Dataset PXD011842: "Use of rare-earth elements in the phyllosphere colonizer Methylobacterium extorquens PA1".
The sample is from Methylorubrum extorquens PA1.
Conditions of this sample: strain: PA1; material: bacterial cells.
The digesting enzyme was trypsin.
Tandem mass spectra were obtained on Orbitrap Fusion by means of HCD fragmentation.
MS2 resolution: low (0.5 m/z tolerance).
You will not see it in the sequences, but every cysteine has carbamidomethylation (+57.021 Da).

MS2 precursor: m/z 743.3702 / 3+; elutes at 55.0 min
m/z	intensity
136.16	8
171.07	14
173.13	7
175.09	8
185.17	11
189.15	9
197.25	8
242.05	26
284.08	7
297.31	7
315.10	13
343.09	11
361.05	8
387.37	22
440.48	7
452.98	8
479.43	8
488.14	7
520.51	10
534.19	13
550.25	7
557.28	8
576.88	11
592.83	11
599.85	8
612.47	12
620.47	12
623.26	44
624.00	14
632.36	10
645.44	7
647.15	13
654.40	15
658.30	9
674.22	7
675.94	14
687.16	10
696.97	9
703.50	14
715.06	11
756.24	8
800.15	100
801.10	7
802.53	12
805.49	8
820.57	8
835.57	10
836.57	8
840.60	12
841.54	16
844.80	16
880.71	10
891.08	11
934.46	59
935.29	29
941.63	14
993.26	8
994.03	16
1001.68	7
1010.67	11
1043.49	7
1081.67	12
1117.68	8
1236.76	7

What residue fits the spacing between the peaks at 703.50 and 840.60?
The spacing of 137.10 matches histidine (H), whose residue mass is 137.06.

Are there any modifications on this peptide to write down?
Modifications to report: none.

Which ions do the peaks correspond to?
| m/z | ion |
|---|---|
| 175.09 | y1 |
| 632.36 | y6 |
| 703.50 | y7 |
| 840.60 | y8 |
| 1010.67 | y10 |
| 1081.67 | y11 |
| 623.26 | y12^2 |
| 658.30 | y13^2 |
| 687.16 | y14^2 |
| 800.15 | y16^2 |
| 835.57 | y17^2 |
| 189.15 | b2 |
| 645.44 | b14^2 |
| 171.07 | b2-H2O |
| 440.48 | b5-H2O |
| 612.47 | b7-H2O |
| 361.05 | y3 or b4 |
| 934.46 | b20^2 or y19^2 |
| 136.16 | immonium Y |

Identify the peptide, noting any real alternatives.
STATPTAPEGAYAAVHAASLADR (secure, 99%)

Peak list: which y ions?
y1, y6, y7, y8, y10, y11, y12, y13, y14, y16 and y17.